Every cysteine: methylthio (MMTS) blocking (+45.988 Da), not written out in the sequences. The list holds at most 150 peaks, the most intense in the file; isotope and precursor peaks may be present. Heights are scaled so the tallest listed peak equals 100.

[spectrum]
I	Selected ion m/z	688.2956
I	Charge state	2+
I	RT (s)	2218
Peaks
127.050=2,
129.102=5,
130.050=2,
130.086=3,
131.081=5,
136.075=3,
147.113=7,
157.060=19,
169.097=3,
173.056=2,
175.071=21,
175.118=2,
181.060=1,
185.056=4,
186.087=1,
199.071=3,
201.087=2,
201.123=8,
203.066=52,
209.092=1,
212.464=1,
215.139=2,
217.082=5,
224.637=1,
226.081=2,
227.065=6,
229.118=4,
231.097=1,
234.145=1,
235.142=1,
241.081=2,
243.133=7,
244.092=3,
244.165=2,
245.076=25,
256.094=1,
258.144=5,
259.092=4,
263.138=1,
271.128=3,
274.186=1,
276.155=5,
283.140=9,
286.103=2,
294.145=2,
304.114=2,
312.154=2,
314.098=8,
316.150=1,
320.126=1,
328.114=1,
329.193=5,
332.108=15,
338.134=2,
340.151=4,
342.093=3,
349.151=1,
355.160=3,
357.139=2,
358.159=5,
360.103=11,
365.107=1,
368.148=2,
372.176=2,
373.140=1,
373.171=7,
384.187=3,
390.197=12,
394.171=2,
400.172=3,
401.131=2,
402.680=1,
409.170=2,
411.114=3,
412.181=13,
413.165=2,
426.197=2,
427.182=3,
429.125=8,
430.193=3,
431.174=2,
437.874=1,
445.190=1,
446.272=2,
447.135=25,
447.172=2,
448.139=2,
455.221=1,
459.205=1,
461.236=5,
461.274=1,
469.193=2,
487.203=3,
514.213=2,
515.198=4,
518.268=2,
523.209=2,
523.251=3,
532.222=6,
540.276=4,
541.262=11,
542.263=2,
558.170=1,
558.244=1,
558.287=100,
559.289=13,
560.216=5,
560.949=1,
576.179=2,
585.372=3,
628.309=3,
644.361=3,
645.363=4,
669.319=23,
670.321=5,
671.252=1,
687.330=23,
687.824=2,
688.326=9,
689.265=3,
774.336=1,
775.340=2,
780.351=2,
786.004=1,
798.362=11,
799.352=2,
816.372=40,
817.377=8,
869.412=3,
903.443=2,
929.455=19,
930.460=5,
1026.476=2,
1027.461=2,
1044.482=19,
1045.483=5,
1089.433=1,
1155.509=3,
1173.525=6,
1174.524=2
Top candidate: SDEDLEEPANEK [secure, 99%]
Mods: none
Calculated monoisotopic mass: 1374.5787 Da
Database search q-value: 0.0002
Observed mass: 1374.577 Da
Order not shown by the fragments: S1-D2
Labelled peaks: y5 at 558.287, b2 at 203.066, y7 at 816.372, b4 at 447.135, int(DE) at 245.076, y6-H2O at 669.319, a2 at 175.071, y9 at 1044.482, y8 at 929.455, b3 at 332.108, y5 isotope at 559.289, int(EPAN) at 412.181, y3 at 390.197, int(DED) at 360.103, y7-H2O at 798.362, y5-NH3 at 541.262, int(PAN) at 283.140, int(DL-CO) at 201.123, y7 isotope at 817.377, b4-H2O at 429.125, b3-H2O at 314.098, y1 at 147.113, int(LE) at 243.133, y3-NH3 at 373.171, a5 at 532.222, y10 at 1173.525, int(DE-H2O) at 227.065, y4 at 461.236, y2-H2O at 258.144, y1-H2O at 129.102, y9 isotope at 1045.483, y2 at 276.155, y8 isotope at 930.460, b5 at 560.216, int(EDL) at 358.159, int(DE-CO) at 217.082, y6-H2O isotope at 670.321, int(DL) at 229.118, int(EE) at 259.092, y5-H2O at 540.276, b2-H2O at 185.056, int(EDL-H2O) at 340.151, int(NE) at 244.092, int(PA) at 169.097, int(EEPA) at 427.182, y1-NH3 at 130.086, y7-NH3^2+ at 400.172, y10-H2O at 1155.509, int(DED-H2O) at 342.093, int(EDLE) at 487.203, int(LE-CO) at 215.139, y7-NH3 at 799.352, b4 isotope at 448.139, y9-NH3 at 1027.461, y9-H2O at 1026.476, a3 at 304.114, y5-NH3 isotope at 542.263, int(EE-H2O) at 241.081, int(LEE) at 372.176, y10 isotope at 1174.524, int(NE-H2O) at 226.081, int(AN) at 186.087, b6-H2O at 671.252, int(EE-CO) at 231.097

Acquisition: The sample under study is from Marchantia polymorpha. Cleavage enzyme: trypsin. The measurements used Orbitrap Exploris 480 as the mass spectrometer and HCD for fragmentation.